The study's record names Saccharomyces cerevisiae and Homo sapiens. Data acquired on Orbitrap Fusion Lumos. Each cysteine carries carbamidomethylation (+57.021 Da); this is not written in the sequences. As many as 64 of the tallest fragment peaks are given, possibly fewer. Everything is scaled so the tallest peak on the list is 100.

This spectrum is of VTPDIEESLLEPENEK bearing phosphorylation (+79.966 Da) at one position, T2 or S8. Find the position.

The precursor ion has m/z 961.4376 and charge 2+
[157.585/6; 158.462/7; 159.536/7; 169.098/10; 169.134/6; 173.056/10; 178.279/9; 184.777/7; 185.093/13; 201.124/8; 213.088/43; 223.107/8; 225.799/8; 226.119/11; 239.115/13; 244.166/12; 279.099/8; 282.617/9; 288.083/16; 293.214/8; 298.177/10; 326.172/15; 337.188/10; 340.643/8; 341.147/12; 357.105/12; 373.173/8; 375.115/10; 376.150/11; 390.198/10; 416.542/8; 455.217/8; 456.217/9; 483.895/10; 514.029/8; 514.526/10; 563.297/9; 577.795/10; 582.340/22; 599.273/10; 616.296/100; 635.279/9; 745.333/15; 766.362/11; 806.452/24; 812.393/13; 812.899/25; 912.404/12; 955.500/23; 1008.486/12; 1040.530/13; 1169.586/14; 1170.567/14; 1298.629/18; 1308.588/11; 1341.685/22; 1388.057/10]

The residue carrying it is S8: VTPDIEES[+79.9663]LLEPENEK. Localization to S8 is in line with b2 at 201.124 and b3 at 298.177; localization to T2 is not.

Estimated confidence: near certain, 99%
Annotated peaks:
ion	m/z
y3	390.198
y5	616.296
y6	745.333
b2	201.124
b3	298.177
y3-NH3	373.173
y5-NH3	599.273
y9-H3PO4	1040.530
y11-H3PO4	1298.629
y14-H3PO4(2+)	812.393
b7-H2O	766.362
int. PDI	326.172
int. PEN	341.147
int. PDIE	455.217
y14-H3PO4(2+)+i	812.899